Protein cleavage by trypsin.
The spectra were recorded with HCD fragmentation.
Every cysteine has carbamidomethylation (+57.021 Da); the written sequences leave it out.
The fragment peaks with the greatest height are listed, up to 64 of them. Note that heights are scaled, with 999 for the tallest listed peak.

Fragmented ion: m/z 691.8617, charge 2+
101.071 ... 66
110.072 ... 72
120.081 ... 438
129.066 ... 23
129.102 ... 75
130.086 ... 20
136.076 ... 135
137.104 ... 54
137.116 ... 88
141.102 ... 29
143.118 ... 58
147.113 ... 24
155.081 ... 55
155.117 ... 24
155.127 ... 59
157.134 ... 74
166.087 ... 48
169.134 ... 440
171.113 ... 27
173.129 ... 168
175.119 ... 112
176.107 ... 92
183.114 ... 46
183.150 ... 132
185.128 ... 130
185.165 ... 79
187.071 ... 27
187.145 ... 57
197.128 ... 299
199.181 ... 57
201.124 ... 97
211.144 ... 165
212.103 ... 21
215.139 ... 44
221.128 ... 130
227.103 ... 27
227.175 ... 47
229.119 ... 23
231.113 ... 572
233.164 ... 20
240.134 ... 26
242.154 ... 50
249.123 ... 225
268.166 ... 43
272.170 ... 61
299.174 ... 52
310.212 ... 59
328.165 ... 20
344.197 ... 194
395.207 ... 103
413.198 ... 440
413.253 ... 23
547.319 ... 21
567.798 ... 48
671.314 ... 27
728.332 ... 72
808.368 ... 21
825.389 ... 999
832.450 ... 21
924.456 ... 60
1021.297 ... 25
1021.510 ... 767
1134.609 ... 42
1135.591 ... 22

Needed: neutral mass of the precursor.
The neutral mass is 1381.709 Da, from (m/z − 1.00728) × 2.

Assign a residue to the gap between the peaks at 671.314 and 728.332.
They sit 57.018 apart, and that matches glycine (G) (residue mass 57.021).

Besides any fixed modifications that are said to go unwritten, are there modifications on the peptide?
The answer is no.

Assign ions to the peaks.
imm F	120.081
imm Y	136.076
internal PG	155.081
internal PV-28	169.134
y1	175.119
internal LP-28	183.150
internal EG	187.071
internal TL-28	187.145
internal PV	197.128
internal LP	211.144
internal TL	215.139
a2	221.128
b2-18	231.113
b2	249.123
internal LPV	310.212
b3-18	344.197
y3	395.207
y7^2+	413.198
y10^2+	567.798
y5	671.314
y6	728.332
y7-17	808.368
y7	825.389
y8	924.456
y9	1021.510

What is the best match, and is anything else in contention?
1. FTLPVPGFEGYR (99%)